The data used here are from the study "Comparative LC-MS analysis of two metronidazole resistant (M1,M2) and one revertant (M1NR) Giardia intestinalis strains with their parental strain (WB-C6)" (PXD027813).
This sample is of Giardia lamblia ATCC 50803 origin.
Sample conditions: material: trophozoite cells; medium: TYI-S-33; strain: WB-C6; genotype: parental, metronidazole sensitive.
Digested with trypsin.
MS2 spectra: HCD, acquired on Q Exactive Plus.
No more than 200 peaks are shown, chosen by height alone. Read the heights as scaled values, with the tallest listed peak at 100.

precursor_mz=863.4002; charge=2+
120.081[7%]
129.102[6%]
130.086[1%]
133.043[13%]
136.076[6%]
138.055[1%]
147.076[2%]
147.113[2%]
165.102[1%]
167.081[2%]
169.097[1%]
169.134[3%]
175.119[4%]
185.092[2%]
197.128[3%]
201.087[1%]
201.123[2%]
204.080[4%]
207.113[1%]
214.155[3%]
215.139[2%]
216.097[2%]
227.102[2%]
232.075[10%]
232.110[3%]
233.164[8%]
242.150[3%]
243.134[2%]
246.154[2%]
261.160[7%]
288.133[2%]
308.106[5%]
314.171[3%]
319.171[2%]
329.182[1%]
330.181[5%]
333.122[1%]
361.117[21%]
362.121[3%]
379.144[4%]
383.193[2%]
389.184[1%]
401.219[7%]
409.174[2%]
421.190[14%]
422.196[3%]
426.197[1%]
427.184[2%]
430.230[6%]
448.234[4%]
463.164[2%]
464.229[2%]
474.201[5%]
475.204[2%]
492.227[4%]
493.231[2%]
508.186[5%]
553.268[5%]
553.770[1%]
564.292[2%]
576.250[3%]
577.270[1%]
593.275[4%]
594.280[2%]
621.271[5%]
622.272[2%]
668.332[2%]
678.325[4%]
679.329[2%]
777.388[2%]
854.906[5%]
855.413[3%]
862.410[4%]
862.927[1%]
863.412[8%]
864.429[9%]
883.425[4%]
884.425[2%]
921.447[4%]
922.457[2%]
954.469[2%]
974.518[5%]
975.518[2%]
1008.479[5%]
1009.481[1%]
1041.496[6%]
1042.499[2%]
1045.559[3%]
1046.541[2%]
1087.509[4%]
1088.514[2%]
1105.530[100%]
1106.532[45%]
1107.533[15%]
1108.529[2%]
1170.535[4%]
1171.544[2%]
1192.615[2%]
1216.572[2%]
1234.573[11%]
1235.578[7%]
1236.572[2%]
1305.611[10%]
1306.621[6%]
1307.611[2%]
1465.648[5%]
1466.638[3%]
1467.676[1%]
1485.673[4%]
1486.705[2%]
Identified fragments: y1 +R at 175.119, y2 +A at 246.154, y4 +AM at 448.234, y5 +E at 577.270, y6 +T at 678.325, y7 +V at 777.388, y9 +GS at 921.447, y10 +S at 1008.479, y11 +P at 1105.530, y11^2 at 553.268, y12 +E at 1234.573, y13 +A at 1305.611, y14 +C(cam) at 1465.648, b2 +LF at 261.160, b3 +C(cam) at 421.190, b4 +A at 492.227, b5 +E at 621.271, y12-H2O at 1216.572, a2 at 233.164, a4 at 464.229, a5 at 593.275, internal-PS-H2O at 167.081, internal-PS at 185.092, internal-AE at 201.087, internal-VT at 201.123, internal-C(cam)A-CO at 204.080, internal-EP at 227.102, internal-C(cam)A at 232.075, internal-FC(cam) at 308.106, internal-C(cam)AE at 361.117, internal-FC(cam)A at 379.144, internal-FC(cam)AE at 508.186, imm(F) at 120.081, imm(C(cam)) at 133.043, internal-C(cam)AE M+1 at 362.121, b3 M+1 at 422.196, b4 M+1 at 493.231, y11^2 M+1 at 553.770, a5 M+1 at 594.280, b5 M+1 at 622.272, y6 M+1 at 679.329, y9 M+1 at 922.457, y10 M+1 at 1009.481, y11 M+1 at 1106.532, y11 M+2 at 1107.533, y11 M+3 at 1108.529, y12 M+1 at 1235.578, y12 M+2 at 1236.572, y13 M+1 at 1306.621
Putative peptide: LFC(cam)AEPSGSVTEAMAR
Probability correct: 99%
Modifications: carbamidomethylation on C3; Elemental formula: C72H116N20O25S2; Theoretical neutral mass: 1724.7862 Da; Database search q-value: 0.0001; Protein match: 20S proteasome alpha subunit 5 (GL50803_002980, A8BM37); Protein positions: 148-163; Precursor neutral mass: 1724.786 Da; Residues whose order the peaks leave open: L1-F2, G8-S9, A13-M14